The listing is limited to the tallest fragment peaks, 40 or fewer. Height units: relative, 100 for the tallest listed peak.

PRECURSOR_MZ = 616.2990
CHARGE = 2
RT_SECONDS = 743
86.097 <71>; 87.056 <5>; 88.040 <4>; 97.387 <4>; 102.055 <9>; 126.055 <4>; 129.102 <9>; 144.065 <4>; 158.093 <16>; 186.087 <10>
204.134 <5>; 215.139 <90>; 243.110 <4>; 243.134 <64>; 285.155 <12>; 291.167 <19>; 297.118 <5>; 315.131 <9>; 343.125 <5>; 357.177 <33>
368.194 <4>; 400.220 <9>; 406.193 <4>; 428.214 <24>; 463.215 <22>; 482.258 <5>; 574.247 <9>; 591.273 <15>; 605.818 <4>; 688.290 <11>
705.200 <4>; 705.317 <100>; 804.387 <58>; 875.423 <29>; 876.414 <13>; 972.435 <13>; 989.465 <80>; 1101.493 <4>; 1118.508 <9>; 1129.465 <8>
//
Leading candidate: LENAVNQGDSGK
Chance of being right: 0.99
Modified residues: none
Elemental formula: C49H82N16O21
Error: -0.5 ppm
Cleavages seen: 10 of 11
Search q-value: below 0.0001
Source protein: Vitellogenin (NEZAVI_LOCUS339, A0A9P0E0R0)
Residues: 662-673
Measured neutral mass: 1230.583 Da
Residues whose order the peaks leave open: G11-K12
Fragment assignments:
mz,ion
86.097,Imm-L/I
87.056,Imm-N
88.040,Imm-D
102.055,Imm-E
129.102,y1-H2O
158.093,int(NA-CO)
186.087,int(NA)
204.134,y2
215.139,a2
243.110,int(NQ)
243.134,b2
285.155,int(NAV)
291.167,y3
297.118,int(ENA-H2O)
315.131,int(ENA)
357.177,b3
400.220,a4
406.193,y4
428.214,b4
463.215,y5
574.247,y6-NH3
591.273,y6
688.290,y7-NH3
705.317,y7
804.387,y8
875.423,y9
972.435,y10-NH3
989.465,y10
1118.508,y11

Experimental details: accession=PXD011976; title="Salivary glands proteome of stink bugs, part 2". In terms of species, the sample is from Nezara viridula. Sample details: material: salivary glands; sex and stage: mature female; extract: soluble protein extract, trypsin digest. Digest: trypsin. Acquisition instrument: Q Exactive Plus.